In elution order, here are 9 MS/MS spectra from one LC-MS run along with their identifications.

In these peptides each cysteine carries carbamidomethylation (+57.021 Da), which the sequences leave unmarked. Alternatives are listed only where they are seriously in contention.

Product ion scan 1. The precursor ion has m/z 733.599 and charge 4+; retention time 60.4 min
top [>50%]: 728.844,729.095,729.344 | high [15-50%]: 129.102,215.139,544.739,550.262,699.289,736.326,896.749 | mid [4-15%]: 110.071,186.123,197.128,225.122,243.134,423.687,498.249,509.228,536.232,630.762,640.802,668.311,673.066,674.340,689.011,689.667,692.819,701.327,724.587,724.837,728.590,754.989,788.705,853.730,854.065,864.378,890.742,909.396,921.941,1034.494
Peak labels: y(4) = 550.262, y(6) +GE = 736.326, y(7) +Q = 864.378, y(9)++ +SH = 544.739, y(11)++ +GN[Deamidated] = 630.762, y(12)++ +H = 699.289, y(13)+++ +K = 509.228, y(15)++ +YE = 909.396, y(21)+++ = 853.730, y(22)+++ +E = 896.749, b(2) +EL = 243.134, b(15)++ = 921.941, b(17)+++ +SH = 689.667, y(7)-H2O++ = 423.687, y(9)-NH3++ = 536.232, b(2)-H2O = 225.122, a(2) = 215.139, precursor-H2O++++ = 728.844, precursor-NH3++++ = 729.095, int. GK = 186.123, imm H = 110.071, precursor-NH3++++ M+1 = 729.344, y(21)+++ M+1 = 854.065
Proposed sequence: ELEGKIKEWYEKHGN[Deamidated]SHQGEPRDY isolated at M+1
Probability correct: 0.90
Mods: deamidation on N15
Protein: Keratin, type I cytoskeletal 10 (KRT10, P13645)
Protein's organism: Homo sapiens
Measured neutral mass: 2930.367 Da (M+1 peak)

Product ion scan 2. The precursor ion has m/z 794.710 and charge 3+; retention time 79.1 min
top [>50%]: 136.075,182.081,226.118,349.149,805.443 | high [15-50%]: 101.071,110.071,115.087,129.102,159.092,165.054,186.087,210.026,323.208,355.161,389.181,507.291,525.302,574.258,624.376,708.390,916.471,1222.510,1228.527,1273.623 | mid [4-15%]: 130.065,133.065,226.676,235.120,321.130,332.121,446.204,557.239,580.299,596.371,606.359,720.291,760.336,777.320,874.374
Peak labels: y(1) +Y = 182.081, y(6) = 708.390, y(7) +P = 805.443, y(10)++ +PQE = 580.299, y(12) +GG = 1273.623, b(2) +QG = 186.087, b(3) +Y = 349.149, b(4) +P = 446.204, b(5) +Q = 574.258, b(11) = 1222.510, y(8)-H2O = 916.471, b(3)-NH3 = 332.121, b(5)-NH3 = 557.239, b(6)-NH3 = 720.291, b(7)-NH3 = 777.320, a(1) = 101.071, int. PQ = 226.118, int. PPK = 323.208, int. PQE = 355.161, int. YPQ = 389.181, int. PPKTT = 525.302, int. PQYGWQ = 760.336, imm Y = 136.075, imm W = 159.092
Proposed sequence: QGYPQYGWQGGPQEPPKTTVY isolated at M+1
Probability correct: 0.90
Mods: none
Protein: Cysteine-rich and transmembrane domain-containing protein 1 (CYSTM1, Q9H1C7)
Protein's organism: Homo sapiens
Measured neutral mass: 2381.108 Da (M+1 peak)

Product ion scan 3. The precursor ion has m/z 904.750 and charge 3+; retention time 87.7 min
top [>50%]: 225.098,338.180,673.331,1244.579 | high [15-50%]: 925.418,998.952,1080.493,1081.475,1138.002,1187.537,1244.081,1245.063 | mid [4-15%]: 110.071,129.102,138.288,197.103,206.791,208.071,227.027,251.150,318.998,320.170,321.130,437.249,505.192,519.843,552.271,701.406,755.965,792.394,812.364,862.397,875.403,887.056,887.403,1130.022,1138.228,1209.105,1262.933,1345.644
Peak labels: y(7) = 792.394, y(12) = 1345.644, y(12)++ = 673.331, y(14)++ +YD = 812.364, y(16)++ +PE = 925.418, y(17)++ +F = 998.952, y(18)++ +Y = 1080.493, y(19)++ +D = 1138.002, y(20)++ +V = 1187.537, y(21)++ +L = 1244.081, y(22)+++ +H = 875.403, b(2) +SH = 225.098, b(3) +L = 338.180, b(4) +V = 437.249, b(5) +D = 552.271, b(7) +YF = 862.397, b(3)-H2O = 320.170, a(2) = 197.103, int. HL = 251.150, int. PEYD = 505.192, imm H = 110.071, y(21)++ M+1 = 1244.579
Proposed sequence: SHLVDYFPEYDGPQRDAQAAREF isolated at M+1
Probability correct: 0.90
Mods: none
Protein: Guanine nucleotide-binding protein G(q) subunit alpha (GNAQ, P50148)
Protein's organism: Homo sapiens
Measured neutral mass: 2711.228 Da (M+1 peak)

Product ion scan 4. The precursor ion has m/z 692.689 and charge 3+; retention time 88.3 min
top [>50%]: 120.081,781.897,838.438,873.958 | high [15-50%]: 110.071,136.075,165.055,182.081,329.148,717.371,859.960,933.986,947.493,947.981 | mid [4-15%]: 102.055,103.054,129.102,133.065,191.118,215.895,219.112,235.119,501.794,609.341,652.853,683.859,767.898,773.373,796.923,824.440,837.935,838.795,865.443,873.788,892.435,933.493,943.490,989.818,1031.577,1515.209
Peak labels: y(1) +Y = 182.081, y(2) +F = 329.148, b(8)++ = 501.794, b(10)++ +TN = 609.341, b(11)++ +S = 652.853, b(12)++ +E = 717.371, b(13)++ +E = 781.897, b(14)++ +I = 838.438, b(15)++ +A = 873.958, b(16)++ +F = 947.493, b(15)-NH3++ = 865.443, int. AF-CO = 191.118, int. AF = 219.112, imm E = 102.055, imm F = 120.081, imm Y = 136.075
Proposed sequence: RYVNSRLITNSEEIAFY isolated at M+1
Probability correct: 0.99
Mods: none
Protein: ATP-binding cassette sub-family D member 3 (ABCD3, P28288)
Protein's organism: Homo sapiens
Measured neutral mass: 2075.045 Da (M+1 peak)

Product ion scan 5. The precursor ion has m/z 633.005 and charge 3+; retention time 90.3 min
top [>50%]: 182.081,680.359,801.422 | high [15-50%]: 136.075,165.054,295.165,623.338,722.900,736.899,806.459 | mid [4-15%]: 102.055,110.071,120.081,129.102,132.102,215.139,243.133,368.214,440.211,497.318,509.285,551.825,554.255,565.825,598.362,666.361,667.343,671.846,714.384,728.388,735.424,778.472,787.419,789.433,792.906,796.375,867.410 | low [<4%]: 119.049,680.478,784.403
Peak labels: y(1) +Y = 182.081, y(2) +L = 295.165, b(4) = 497.318, b(5) +T = 598.362, b(6) +H = 735.424, b(6)++ = 368.214, b(7) +A = 806.459, b(9)++ +PN = 509.285, b(10)++ +L = 565.825, b(11)++ +D = 623.338, b(12)++ +N = 680.359, b(13)++ +I = 736.899, b(14)++ +E = 801.422, b(7)-NH3 = 789.433, b(12)-NH3++ = 671.846, b(13)-NH3++ = 728.388, b(14)-NH3++ = 792.906, int. IT = 215.139, int. IE = 243.133, int. PNLD = 440.211, int. PNLDN = 554.255, int. PNLDNI = 667.343, imm E = 102.055, imm H = 110.071, imm Y = 136.075
Proposed sequence: RNIITHAPNLDNIELY isolated at M+1
Probability correct: 0.99
Mods: none
Protein: Protein NDRG2 (NDRG2, Q9UN36)
Protein's organism: Homo sapiens
Measured neutral mass: 1895.993 Da (M+1 peak)

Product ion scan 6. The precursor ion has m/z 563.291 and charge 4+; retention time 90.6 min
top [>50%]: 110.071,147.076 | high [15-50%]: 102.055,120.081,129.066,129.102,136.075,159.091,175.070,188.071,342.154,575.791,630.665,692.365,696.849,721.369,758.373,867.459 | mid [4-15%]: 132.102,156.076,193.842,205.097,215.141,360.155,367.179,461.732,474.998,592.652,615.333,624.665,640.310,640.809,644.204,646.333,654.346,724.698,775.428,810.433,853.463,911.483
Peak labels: y(1) +W = 205.097, y(2) +H = 342.154, y(7)++ = 461.732, y(9)++ +LD = 575.791, y(10)++ +E = 640.310, y(11)++ +L = 696.849, y(15)+++ = 630.665, y(16)+++ +A = 654.346, y(17)+++ +N = 692.365, y(18)+++ +S = 721.369, b(2) +SS = 175.070, b(4) +NA = 360.155, b(7) +IRE = 758.373, a(2) = 147.076, imm E = 102.055, imm H = 110.071, imm W = 159.091, y(10)++ M+1 = 640.809
Proposed sequence: SSNAIREVLELDSIRSHHW isolated at M+1
Probability correct: 0.99
Mods: none
Protein: ADP-ribosylation factor-like protein 2 (ARL2, P36404)
Protein's organism: Homo sapiens
Measured neutral mass: 2249.135 Da (M+1 peak)

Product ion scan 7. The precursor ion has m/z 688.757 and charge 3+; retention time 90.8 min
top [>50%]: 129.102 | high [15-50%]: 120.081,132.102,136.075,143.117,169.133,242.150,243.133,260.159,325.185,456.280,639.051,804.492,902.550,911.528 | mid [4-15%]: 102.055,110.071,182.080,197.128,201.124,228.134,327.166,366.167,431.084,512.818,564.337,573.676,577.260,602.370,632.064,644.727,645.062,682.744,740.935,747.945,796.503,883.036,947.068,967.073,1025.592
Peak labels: y(1) +L = 132.102, y(2) +Q = 260.159, y(4) +PV = 456.280, y(15)++ = 883.036, y(16)++ +K = 947.068, b(8) = 911.528, b(9)++ +I = 512.818, b(13)++ = 747.945, b(14)++ +L = 804.492, b(16)++ +PV = 902.550, y(2)-H2O = 242.150, y(2)-NH3 = 243.133, a(2) = 143.117, precursor-NH3+++ = 682.744, int. PVQ = 325.185, imm E = 102.055
Proposed sequence: GIKVERVEIKDVKLPVQL isolated at M+1
Probability correct: 0.90
Mods: none
Protein: Stomatin (STOM, P27105)
Protein's organism: Homo sapiens
Measured neutral mass: 2063.249 Da (M+1 peak)

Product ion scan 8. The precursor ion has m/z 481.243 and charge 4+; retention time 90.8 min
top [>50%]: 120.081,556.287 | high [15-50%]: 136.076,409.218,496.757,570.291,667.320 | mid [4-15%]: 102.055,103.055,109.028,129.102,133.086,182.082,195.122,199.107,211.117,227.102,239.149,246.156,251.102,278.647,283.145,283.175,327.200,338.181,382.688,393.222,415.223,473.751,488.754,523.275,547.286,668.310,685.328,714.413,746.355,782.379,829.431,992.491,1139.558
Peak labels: y(1) +Y = 182.082, y(2) +R = 338.181, y(3) +A = 409.218, y(4) +F = 556.287, y(4)++ = 278.647, y(5) +E = 685.328, y(6) +P = 782.379, b(7) = 714.413, b(8) +D = 829.431, b(8)++ = 415.223, b(9) +Y = 992.491, b(9)++ = 496.757, b(10) +F = 1139.558, b(10)++ = 570.291, y(5)-H2O = 667.320, y(5)-NH3 = 668.310, y(6)-H2O++ = 382.688, b(3)-H2O = 239.149, b(3)-H2O++ = 120.081, int. PE-CO = 199.107, int. PE = 227.102, imm E = 102.055, imm Y = 136.076
Proposed sequence: AGKSKIEDYFPEFARY isolated at M+1
Probability correct: 0.99
Mods: none
Protein: Guanine nucleotide-binding protein G(s) subunit alpha isoforms short (GNAS, P63092)
Protein's organism: Homo sapiens
Measured neutral mass: 1920.943 Da (M+1 peak)

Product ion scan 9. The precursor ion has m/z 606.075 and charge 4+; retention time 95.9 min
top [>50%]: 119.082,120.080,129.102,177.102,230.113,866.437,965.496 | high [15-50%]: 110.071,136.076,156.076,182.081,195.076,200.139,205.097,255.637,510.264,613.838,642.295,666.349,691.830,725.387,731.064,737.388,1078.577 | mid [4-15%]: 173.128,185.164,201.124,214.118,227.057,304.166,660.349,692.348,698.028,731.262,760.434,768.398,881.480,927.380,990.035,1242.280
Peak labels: y(1) +Y = 182.081, y(5) = 666.349, y(6) +A = 737.388, y(7) +E = 866.437, y(8) +V = 965.496, y(9) +L = 1078.577, y(16)++ = 881.480, y(19)+++ +NSE = 698.028, y(20)+++ +V = 731.064, b(2) +TQ = 230.113, imm Y = 136.076
Proposed sequence: TQVNSEDKGALAKLVEAIRTNY isolated at M+1
Probability correct: 0.90
Mods: none
Protein: Large ribosomal subunit protein eL8 (RPL7A, P62424)
Protein's organism: Homo sapiens
Measured neutral mass: 2420.271 Da (M+1 peak)

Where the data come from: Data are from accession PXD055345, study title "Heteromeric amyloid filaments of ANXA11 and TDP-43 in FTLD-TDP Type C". Sampled organism(s): Homo sapiens. Experimental condition: material: prefrontal cortex, sarkosyl-insoluble filament extract; clinical group: FTLD-TDP type C; extract: sarkosyl-insoluble, chymotrypsin digest; fraction: 5. The protein sample was treated with chymotrypsin for digestion. The measurements used Q Exactive Plus as the mass spectrometer and HCD for fragmentation.